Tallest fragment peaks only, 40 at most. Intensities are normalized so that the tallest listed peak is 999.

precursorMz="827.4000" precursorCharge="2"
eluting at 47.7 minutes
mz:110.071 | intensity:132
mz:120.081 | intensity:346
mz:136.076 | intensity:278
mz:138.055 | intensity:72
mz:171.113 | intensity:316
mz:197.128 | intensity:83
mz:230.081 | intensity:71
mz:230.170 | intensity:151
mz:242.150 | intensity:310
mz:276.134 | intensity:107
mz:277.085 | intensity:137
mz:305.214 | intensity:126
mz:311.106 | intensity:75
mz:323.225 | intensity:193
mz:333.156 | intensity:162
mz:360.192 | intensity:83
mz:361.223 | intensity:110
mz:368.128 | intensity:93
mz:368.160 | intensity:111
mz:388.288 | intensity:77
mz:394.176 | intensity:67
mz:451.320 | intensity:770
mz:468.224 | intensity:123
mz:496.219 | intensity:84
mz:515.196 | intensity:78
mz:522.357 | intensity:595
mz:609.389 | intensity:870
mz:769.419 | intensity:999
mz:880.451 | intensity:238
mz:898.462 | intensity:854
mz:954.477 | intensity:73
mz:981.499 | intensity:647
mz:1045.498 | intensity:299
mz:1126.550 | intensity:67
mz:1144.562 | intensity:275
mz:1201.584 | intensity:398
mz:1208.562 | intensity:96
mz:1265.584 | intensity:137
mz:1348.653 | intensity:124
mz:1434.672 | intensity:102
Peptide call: IGAFGYM(+15.99)EC(+57.02)SAK(+304.21) - near certain
Mods: oxidation on M7, carbamidomethylation on C9 and a TMTpro tag on K12
Molecular formula: C66[13C]7H113N15[15N]2O22S2
Protein's organism: Rattus norvegicus
Neutral mass: 1652.785 Da
Residues whose order the peaks leave open: I1-G2
Explained peaks:
mz:110.071 | intensity:132 | annotation:?
mz:120.081 | intensity:346 | annotation:F immonium
mz:136.076 | intensity:278 | annotation:Y immonium
mz:138.055 | intensity:72 | annotation:?
mz:171.113 | intensity:316 | annotation:b2
mz:197.128 | intensity:83 | annotation:?
mz:230.081 | intensity:71 | annotation:?
mz:230.170 | intensity:151 | annotation:?
mz:242.150 | intensity:310 | annotation:b3
mz:276.134 | intensity:107 | annotation:int(GAF)
mz:277.085 | intensity:137 | annotation:int(M(+15.99)E)
mz:305.214 | intensity:126 | annotation:tag ion
mz:311.106 | intensity:75 | annotation:int(YM(+15.99))
mz:323.225 | intensity:193 | annotation:?
mz:333.156 | intensity:162 | annotation:int(GAFG)
mz:360.192 | intensity:83 | annotation:?
mz:361.223 | intensity:110 | annotation:?
mz:368.128 | intensity:93 | annotation:int(GYM(+15.99))
mz:368.160 | intensity:111 | annotation:int(FGY)
mz:388.288 | intensity:77 | annotation:?
mz:394.176 | intensity:67 | annotation:?
mz:451.320 | intensity:770 | annotation:y1
mz:468.224 | intensity:123 | annotation:?
mz:496.219 | intensity:84 | annotation:?
mz:515.196 | intensity:78 | annotation:int(FGYM(+15.99))
mz:522.357 | intensity:595 | annotation:y2
mz:609.389 | intensity:870 | annotation:y3
mz:769.419 | intensity:999 | annotation:y4
mz:880.451 | intensity:238 | annotation:y5-H2O
mz:898.462 | intensity:854 | annotation:y5
mz:954.477 | intensity:73 | annotation:?
mz:981.499 | intensity:647 | annotation:y6-CH4SO
mz:1045.498 | intensity:299 | annotation:y6
mz:1126.550 | intensity:67 | annotation:?
mz:1144.562 | intensity:275 | annotation:y7-CH4SO
mz:1201.584 | intensity:398 | annotation:y8-CH4SO
mz:1208.562 | intensity:96 | annotation:y7
mz:1265.584 | intensity:137 | annotation:y8
mz:1348.653 | intensity:124 | annotation:y9-CH4SO
mz:1434.672 | intensity:102 | annotation:?

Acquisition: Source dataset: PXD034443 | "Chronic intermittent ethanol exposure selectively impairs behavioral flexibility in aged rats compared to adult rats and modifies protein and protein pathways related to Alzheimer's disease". The material is from Rattus norvegicus. Experimental condition: material: hippocampus; time: young adult (8 weeks old at start); tmt mix: ethanol gavage and water gavage rats; fraction: 22. The digesting enzyme was trypsin. Data were collected on Q Exactive HF.